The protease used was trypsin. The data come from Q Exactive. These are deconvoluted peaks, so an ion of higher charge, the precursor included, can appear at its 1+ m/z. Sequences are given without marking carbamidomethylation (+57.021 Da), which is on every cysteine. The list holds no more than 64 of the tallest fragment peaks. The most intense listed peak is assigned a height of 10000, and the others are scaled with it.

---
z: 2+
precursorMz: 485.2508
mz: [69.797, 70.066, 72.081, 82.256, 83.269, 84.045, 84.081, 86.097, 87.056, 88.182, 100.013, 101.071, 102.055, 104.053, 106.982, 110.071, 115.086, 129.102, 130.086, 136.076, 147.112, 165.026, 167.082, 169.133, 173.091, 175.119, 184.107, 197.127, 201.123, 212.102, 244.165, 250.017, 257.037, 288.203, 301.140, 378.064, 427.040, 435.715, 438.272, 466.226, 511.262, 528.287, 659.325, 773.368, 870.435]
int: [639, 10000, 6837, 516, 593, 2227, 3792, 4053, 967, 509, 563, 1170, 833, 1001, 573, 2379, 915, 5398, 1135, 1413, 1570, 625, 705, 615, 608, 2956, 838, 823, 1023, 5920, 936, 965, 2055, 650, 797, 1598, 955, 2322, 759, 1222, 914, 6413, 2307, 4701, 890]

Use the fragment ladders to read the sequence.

The precursor appears at m/z 485.2508 with charge 2+; its neutral mass is 968.487 Da.

y ladder as read from the C-terminus, with water plus a proton (19.018) as the base:
y1 175.119: +156.101 = R
y 528.287: +353.168 = an open gap
y 659.325: +131.038 = M
y 773.368: +114.043 = N
y 870.435: +97.067 = P
From the final y ion to the whole peptide (MH+): 99.06 = V

Sequence with mass gaps: VPNM[353.168]R.

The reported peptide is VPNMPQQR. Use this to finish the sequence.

Gap 353.168 -> PQQ (353.170)
Its calculated mass is 968.486 Da, and the precursor gives 968.487.

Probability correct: 99%
Peaks accounted for: 70.066 imm. P | 72.081 imm. V | 528.287 y4 | 212.102 internal PN | 773.368 y6 | 175.119 y1 | 435.715 y7++ | 659.325 y5 | 84.045 imm. Q-NH3 | 101.071 imm. Q | 104.053 imm. M | 87.056 imm. N | 511.262 y4-NH3 | 870.435 y7 | 184.107 internal PN-CO | 197.127 b2 | 169.133 a2